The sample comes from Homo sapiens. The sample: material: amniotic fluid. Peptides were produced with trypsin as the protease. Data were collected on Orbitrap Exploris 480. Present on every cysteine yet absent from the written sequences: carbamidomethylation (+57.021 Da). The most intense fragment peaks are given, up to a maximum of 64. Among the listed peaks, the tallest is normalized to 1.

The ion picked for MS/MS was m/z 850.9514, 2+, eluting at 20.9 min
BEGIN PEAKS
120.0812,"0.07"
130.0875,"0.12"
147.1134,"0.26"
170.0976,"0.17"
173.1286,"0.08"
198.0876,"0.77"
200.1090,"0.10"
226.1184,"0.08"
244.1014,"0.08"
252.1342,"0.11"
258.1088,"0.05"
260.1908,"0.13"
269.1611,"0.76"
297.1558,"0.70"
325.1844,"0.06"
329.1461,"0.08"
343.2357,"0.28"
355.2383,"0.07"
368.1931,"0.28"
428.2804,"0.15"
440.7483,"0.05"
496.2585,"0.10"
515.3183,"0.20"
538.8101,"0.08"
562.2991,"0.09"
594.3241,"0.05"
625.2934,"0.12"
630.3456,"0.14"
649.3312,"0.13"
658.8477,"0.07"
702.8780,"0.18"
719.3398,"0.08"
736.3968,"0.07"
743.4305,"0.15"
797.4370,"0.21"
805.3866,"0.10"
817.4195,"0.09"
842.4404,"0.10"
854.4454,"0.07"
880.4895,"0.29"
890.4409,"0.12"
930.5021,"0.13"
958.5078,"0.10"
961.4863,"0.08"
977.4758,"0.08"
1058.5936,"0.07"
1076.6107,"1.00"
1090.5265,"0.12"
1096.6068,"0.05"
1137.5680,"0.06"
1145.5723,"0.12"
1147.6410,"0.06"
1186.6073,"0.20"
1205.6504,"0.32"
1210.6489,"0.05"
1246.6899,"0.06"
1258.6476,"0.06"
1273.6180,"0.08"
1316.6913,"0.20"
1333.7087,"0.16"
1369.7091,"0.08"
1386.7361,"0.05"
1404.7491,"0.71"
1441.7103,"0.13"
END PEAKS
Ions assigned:
- 147.1134: y1
- 515.3183: y5
- 630.3456: y6
- 743.4305: y7
- 880.4895: y8
- 440.7483: y8^2
- 1076.6107: y10
- 538.8101: y10^2
- 1205.6504: y11
- 1333.7087: y12
- 1404.7491: y13
- 702.8780: y13^2
- 198.0876: b2
- 297.1558: b3
- 368.1931: b4
- 625.2934: b6
- 1273.6180: b12
- 1441.7103: b14
- 130.0875: y1-NH3
- 1058.5936: y10-H2O
- 594.3241: y11-H2O^2
- 1316.6913: y12-NH3
- 658.8477: y12-NH3^2
- 1386.7361: y13-H2O
- 269.1611: a3
- 842.4404: precursor-NH3^2
- 258.1088: int. QE
- 329.1461: int. AQE
- 562.2991: int. PVHLD
- 649.3312: int. PVHLDS
Rank 1: [Delta:H(2)C(2)]-NGVAQEPVHLDSPAIK [90%]
Modified residues: an acetaldehyde adduct on the N-terminus
Calculated monoisotopic mass: 1699.8893 Da
Error: -0.6 ppm
Explained intensity: 68%
Source protein: Alpha-1B-glycoprotein (A1BG, P04217)
Residues: 63-78
Protein's organism: Homo sapiens
Precursor neutral mass: 1699.888 Da